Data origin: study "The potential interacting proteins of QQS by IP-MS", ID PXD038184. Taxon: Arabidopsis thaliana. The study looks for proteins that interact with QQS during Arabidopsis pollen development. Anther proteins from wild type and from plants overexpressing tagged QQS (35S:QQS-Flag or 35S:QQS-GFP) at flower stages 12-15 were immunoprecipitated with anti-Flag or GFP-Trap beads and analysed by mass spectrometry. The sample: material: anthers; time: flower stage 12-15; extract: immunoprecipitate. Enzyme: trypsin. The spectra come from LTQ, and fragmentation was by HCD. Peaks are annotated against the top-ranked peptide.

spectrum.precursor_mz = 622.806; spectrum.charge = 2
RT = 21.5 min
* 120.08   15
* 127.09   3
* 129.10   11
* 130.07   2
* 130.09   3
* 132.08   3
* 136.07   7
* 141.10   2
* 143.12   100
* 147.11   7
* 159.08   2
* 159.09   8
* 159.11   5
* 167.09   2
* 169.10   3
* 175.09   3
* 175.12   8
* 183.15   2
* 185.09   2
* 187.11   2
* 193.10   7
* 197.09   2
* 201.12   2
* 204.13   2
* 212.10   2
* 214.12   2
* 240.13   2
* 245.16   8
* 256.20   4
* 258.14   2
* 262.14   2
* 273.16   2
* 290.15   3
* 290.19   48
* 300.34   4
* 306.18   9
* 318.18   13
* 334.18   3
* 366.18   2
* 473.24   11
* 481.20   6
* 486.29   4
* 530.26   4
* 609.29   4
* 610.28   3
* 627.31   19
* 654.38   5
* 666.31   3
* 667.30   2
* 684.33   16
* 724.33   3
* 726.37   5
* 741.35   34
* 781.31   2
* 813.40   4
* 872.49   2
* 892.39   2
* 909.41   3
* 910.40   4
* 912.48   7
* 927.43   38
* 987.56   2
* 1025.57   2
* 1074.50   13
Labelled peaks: 147.11 (y1), 262.14 (y2), 473.24 (y4), 530.26 (y5), 627.31 (y6), 684.33 (y7), 741.35 (y8), 927.43 (y9), 1074.50 (y10), 318.18 (b2), 129.10 (y1-H2O), 130.09 (y1-NH3), 609.29 (y6-H2O), 610.28 (y6-NH3), 666.31 (y7-H2O), 724.33 (y8-NH3), 910.40 (y9-NH3), 143.12 (a1), 290.19 (a2), 212.10 (int PN), 366.18 (int PGPN), 481.20 (int PGPND), 120.08 (Imm-F), 159.09 (Imm-W)
Potential peptides:
#1 [Carbamidomethyl]-IFWGGPGPNDK | 85%
PTMs: carbamidomethylation on the N-terminus
Molecular formula: C58H81N15O16
Calculated monoisotopic mass: 1243.5986 Da
Intensity explained: 73%
Source protein: Probable voltage-gated potassium channel subunit beta (KAB1, O23016)
Residues: 83-93